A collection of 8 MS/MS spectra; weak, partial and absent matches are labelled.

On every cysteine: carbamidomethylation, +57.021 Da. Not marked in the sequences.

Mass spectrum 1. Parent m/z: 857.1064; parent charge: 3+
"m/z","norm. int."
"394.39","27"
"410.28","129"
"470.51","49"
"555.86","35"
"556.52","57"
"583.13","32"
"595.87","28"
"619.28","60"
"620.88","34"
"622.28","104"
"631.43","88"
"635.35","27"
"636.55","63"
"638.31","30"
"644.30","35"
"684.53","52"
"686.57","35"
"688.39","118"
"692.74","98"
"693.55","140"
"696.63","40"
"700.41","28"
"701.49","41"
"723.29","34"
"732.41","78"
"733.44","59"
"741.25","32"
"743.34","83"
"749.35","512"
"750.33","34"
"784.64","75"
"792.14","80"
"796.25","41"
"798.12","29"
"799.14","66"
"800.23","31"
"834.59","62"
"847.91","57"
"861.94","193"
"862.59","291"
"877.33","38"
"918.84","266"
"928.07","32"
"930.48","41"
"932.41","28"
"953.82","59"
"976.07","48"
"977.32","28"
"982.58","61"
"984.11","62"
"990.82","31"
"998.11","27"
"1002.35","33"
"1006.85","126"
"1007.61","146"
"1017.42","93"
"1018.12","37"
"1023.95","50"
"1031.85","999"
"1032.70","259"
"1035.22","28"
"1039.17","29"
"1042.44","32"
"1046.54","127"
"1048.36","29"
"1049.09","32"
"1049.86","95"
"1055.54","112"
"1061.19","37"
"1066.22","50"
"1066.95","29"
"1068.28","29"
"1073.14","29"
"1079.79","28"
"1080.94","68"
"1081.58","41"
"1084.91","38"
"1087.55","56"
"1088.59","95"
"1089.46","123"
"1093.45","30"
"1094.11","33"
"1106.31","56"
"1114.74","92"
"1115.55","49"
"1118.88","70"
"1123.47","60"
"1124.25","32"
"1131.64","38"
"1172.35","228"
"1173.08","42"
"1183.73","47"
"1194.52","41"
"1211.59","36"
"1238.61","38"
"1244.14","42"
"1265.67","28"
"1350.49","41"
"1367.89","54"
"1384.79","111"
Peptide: LLS(ph)NPELPQLPQLNGDFGPPSKK
Posterior probability: 99%
Error: -0.6 ppm
Fragment ions:
y9 932.41
y10 1046.54
y13 1384.79
y13(2+) 692.74
y16(2+) 861.94
y17(2+) 918.84
y19(2+) 1031.85
y19(3+) 688.39
y20(2+) 1088.59
y21(2+) 1172.35
b18(2+) 1007.61
y7-NH3 743.34
b4-H3PO4 410.28
b10-H3PO4 1087.55
y14(2+) or b7-H3PO4 749.35
b20-H3PO4(2+) or b9-NH3 1055.54

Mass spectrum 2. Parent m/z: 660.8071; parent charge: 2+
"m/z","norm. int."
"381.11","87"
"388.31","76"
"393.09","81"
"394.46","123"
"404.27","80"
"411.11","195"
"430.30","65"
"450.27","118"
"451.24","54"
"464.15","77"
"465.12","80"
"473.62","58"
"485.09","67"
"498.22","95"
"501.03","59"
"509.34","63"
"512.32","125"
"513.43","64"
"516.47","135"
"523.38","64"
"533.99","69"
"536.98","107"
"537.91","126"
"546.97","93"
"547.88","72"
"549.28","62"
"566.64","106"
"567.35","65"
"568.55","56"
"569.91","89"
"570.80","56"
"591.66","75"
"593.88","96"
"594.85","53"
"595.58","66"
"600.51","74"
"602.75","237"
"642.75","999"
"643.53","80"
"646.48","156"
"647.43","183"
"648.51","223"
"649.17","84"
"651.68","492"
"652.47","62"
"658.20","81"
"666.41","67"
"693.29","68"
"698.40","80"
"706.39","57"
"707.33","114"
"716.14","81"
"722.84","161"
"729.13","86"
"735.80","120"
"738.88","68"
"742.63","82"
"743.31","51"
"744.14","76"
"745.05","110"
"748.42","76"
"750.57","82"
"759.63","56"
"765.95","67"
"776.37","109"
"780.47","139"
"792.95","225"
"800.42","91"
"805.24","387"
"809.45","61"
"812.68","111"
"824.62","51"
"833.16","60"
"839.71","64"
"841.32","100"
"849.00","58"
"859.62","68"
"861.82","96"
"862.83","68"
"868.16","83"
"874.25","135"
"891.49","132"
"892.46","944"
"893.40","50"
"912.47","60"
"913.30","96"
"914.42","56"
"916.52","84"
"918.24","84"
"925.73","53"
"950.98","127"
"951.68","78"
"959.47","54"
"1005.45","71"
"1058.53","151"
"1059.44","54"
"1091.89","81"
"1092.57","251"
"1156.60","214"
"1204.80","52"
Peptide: EVSISGTY(ph)SAVK
Posterior probability: 80%
Competing matches: EVSISGT(ph)YSAVK, probability 15%
Fragment ions (first sequence):
y4 404.27
y5 647.43
y6 748.42
y7 805.24
y8 892.46
y9 1005.45
y10 1092.57
y10(2+) 546.97
b5 516.47
b5-H2O 498.22
b11-H2O 1156.60
p-H2O(2+) 651.68
y8+i 893.40

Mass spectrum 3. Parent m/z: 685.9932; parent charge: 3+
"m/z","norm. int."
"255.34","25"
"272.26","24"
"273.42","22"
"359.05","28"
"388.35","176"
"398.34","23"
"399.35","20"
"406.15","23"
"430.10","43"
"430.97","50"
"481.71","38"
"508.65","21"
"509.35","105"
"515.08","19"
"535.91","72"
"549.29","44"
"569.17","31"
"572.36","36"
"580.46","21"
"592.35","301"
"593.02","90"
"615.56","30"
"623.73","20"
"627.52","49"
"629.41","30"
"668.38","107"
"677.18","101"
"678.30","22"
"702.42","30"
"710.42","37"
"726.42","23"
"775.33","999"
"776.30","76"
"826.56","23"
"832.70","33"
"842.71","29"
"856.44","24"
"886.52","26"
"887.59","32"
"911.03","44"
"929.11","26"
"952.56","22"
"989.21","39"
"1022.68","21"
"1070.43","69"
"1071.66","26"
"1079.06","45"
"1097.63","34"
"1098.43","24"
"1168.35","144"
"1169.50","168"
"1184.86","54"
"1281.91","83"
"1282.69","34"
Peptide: GSFIS(ph)GGLGALGALPAPAS(ph)PR
Posterior probability: 50%
Competing matches: GS(ph)FISGGLGALGALPAPAS(ph)PR, probability 45%
Fragment ions (first sequence):
y2 272.26
y7 775.33
y7(2+) 388.35
y17(2+) 826.56
b5 572.36
b9 856.44
b12 1097.63
b13 1168.35
b14 1281.91
b7-H2O 668.38
b13-H3PO4(2+) 535.91
b14-H3PO4(2+) 592.35
y7+i 776.30

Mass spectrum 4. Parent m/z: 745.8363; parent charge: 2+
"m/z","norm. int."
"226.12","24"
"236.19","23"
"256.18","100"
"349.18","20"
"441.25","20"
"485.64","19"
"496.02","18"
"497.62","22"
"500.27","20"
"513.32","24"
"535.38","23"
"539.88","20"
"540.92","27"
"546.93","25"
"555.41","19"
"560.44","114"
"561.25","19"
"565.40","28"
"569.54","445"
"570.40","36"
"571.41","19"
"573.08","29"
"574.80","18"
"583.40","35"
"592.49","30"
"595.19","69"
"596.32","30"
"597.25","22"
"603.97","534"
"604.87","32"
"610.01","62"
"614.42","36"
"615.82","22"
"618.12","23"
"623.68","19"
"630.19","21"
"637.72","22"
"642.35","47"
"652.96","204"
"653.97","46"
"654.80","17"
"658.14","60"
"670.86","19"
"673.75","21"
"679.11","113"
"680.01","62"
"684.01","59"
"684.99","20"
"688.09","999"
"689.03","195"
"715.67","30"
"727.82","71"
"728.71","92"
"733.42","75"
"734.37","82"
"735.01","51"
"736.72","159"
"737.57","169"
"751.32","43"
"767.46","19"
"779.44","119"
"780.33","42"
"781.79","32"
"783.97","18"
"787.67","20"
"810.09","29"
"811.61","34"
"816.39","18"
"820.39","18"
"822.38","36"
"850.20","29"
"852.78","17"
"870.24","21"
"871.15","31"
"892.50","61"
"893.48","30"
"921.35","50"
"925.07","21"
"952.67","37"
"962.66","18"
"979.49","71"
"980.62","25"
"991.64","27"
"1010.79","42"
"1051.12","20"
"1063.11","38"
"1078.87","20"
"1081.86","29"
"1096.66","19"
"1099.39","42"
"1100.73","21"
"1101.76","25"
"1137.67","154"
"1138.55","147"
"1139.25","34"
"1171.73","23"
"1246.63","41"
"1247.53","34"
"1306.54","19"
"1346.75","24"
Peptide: SVS(ph)GTSLHSNFFK
Posterior probability: 95%
Error: -1.5 ppm
Fragment ions:
y5 642.35
y6 779.44
y7 892.50
y8 979.49
y10 1137.67
y10(2+) 569.54
y11(2+) 652.96
y10-H2O(2+) 560.44
y11-H3PO4(2+) 603.97
b3-H3PO4 256.18
b7-H3PO4 614.42
b8-H3PO4 751.32
b10-H3PO4 952.67
b12-H3PO4 1246.63
p-H2O(2+) 736.72
y6+i 780.33
y7+i 893.48
y8+i 980.62
b12-H3PO4+i 1247.53

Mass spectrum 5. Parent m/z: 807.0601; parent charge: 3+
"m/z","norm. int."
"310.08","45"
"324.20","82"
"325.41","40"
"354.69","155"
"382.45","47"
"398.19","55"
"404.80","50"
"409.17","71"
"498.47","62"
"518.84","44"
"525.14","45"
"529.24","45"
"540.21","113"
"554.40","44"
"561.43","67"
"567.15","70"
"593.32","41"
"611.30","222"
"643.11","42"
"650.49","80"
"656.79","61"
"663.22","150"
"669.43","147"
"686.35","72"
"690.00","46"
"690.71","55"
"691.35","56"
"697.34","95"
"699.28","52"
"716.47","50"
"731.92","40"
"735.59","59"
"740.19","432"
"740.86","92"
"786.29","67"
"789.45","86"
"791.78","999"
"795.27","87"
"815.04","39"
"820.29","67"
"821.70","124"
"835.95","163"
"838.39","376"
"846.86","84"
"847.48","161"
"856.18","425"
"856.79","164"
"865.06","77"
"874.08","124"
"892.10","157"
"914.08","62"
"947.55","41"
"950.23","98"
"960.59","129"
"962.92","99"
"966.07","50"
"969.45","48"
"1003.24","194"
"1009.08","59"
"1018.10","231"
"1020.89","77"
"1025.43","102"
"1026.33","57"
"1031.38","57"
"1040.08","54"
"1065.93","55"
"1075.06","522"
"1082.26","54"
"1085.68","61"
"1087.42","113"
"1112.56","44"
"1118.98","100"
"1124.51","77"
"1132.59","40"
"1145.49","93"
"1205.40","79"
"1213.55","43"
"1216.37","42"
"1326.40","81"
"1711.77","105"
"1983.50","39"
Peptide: S(ph)VDGGAAAEPIS(ph)PASGALPLLLPR
Posterior probability: 90%
Competing matches: S(ph)VDGGAAAEPISPAS(ph)GALPLLLPR, probability 5%
Error: -0.5 ppm
Fragment ions (first sequence):
y4 498.47
y6(2+) 354.69
y7 821.70
y10(2+) 518.84
y11(2+) 554.40
y13(2+) 686.35
y15(2+) 791.78
y19(2+) 962.92
b6 567.15
b9 838.39
b13(2+) 656.79
b18 1711.77
b21(2+) 1018.10
b5-H3PO4 398.19
b7-H3PO4 540.21
b8-H2O 691.35
b9-H3PO4 740.19
b9-H2O 820.29
b21-H2O(2+) 1009.08
b22-H3PO4(2+) 1025.43
b8-H3PO4 or y5 611.30
y16(2+) or b19-H3PO4(2+) 856.18

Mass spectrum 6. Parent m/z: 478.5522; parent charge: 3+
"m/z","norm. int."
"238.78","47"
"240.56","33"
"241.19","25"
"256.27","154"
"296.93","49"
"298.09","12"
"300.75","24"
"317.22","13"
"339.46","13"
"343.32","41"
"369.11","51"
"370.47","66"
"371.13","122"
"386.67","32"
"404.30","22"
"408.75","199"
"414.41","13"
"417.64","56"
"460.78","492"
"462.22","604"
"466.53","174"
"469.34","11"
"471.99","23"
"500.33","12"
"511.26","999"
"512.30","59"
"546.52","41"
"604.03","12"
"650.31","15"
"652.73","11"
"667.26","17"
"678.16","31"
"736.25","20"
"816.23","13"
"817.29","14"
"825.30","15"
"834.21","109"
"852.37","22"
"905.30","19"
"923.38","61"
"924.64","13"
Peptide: SSS(ph)PAPASSAPAPAR
Posterior probability: 55%
Competing matches: S(ph)SSPAPASSAPAPAR, probability 25%; SS(ph)SPAPASSAPAPAR, probability 15%
Fragment ions (first sequence):
y3 343.32
y5 511.26
y5(2+) 256.27
b7 678.16
b9 852.37
b10 923.38
b10(2+) 462.22
b8-H3PO4 667.26
b9-H2O 834.21
b9-H2O(2+) 417.64
b10-H3PO4 825.30
y5+i 512.30

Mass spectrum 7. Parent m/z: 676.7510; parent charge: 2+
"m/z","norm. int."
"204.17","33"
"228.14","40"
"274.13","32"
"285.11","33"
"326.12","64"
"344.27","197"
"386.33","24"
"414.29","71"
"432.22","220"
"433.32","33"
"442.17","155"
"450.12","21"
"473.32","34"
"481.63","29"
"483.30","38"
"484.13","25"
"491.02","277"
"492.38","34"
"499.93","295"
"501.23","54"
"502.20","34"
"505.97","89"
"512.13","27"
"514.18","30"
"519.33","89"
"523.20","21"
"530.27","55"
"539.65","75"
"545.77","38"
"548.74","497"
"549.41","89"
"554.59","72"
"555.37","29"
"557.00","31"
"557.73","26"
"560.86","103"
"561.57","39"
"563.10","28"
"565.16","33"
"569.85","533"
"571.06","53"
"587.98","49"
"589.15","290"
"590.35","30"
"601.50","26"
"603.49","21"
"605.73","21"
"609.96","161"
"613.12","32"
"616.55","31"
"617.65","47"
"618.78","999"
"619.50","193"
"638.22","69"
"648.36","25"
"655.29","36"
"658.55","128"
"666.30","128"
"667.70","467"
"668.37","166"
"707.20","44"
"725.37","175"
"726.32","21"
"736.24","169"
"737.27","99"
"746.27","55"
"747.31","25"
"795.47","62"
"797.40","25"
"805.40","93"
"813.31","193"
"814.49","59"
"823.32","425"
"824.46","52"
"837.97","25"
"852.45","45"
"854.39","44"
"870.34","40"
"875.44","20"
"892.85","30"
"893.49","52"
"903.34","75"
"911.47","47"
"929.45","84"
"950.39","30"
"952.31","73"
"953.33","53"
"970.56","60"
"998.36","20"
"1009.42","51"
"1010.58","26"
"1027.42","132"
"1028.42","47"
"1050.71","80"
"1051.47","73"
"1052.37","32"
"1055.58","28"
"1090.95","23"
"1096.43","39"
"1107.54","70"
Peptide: TGS(ph)GFSFFGT(ph)GK
Posterior probability: 50%
Competing matches: T(ph)GSGFSFFGT(ph)GK, probability 45%
Fragment ions (first sequence):
y2 204.17
y4 442.17
y5 589.15
y6 736.24
y7 823.32
y9 1027.42
b3 326.12
b5 530.27
y4-H3PO4 344.27
y6-H3PO4 638.22
y7-H3PO4 725.37
y7-H2O 805.40
y9-H3PO4 929.45
y9-H2O 1009.42
y10-H3PO4 1096.43
y10-H3PO4(2+) 548.74
b3-H3PO4 228.14
b4-H3PO4 285.11
b5-H3PO4 432.22
b5-H2O 512.13
b6-H3PO4 519.33
b7-H3PO4 666.30
b7-H2O 746.27
b8-H3PO4 813.31
b9-H3PO4 870.34
b9-H2O 950.39
p-H2O(2+) 667.70
b5-H3PO4+i 433.32
y5+i 590.35
y7-H3PO4+i 726.32
y6+i 737.27
b7-H2O+i 747.31
b8-H3PO4+i 814.49
y7+i 824.46
y9-H2O+i 1010.58
y9+i 1028.42

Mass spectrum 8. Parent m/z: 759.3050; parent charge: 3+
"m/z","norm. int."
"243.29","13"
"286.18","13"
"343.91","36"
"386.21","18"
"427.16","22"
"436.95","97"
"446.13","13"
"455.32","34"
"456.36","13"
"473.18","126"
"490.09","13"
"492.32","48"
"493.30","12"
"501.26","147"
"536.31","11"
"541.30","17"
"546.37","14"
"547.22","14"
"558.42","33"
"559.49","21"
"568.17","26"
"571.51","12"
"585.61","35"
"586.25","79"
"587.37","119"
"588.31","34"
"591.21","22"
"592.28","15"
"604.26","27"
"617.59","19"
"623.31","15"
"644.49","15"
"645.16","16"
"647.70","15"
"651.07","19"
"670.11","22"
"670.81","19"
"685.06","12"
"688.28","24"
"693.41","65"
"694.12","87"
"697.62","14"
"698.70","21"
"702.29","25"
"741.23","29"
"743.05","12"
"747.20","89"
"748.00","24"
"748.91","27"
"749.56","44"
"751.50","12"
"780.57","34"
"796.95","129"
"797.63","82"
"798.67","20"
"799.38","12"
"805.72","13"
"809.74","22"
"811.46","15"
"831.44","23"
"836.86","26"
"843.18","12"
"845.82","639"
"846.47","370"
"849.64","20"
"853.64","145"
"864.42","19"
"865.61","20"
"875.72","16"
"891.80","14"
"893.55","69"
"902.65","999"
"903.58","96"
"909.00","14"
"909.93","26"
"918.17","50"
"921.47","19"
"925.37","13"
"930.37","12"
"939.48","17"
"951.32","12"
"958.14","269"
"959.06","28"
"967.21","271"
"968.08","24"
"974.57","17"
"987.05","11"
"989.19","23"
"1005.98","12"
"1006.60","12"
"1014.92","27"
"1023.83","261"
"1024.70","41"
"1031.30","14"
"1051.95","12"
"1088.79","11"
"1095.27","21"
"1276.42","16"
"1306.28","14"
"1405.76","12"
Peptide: DDLELYDS(ph)EDEREPWER
Posterior probability: 99%
Error: -1.0 ppm
Fragment ions:
y4 587.37
y6(2+) 436.95
y7(2+) 501.26
y13(2+) 902.65
y14(2+) 967.21
y15(2+) 1023.83
b4 473.18
b5 586.25
y13-H3PO4(2+) 853.64
y14-H3PO4(2+) 918.17
y14-H2O(2+) 958.14
b5-H2O 568.17
b11-H2O(2+) or b11-NH3(2+) 694.12
y4+i 588.31

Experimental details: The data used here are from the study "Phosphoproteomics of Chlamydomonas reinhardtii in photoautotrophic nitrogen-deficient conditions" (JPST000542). The study asks which phosphorylation events depend on the kinase TAR1 in Chlamydomonas reinhardtii under photoautotrophic nitrogen-deficient conditions with air containing 5% CO2. Wild type, the tar1-1 mutant and a third line (C1, probably a complemented line) were sampled at 0, 0.5 and 6 h, with four replicates each, for phosphoproteomics. The peptides come from proteins digested with trypsin. The data come from LTQ Orbitrap. MS2 resolution: low (0.5 m/z tolerance).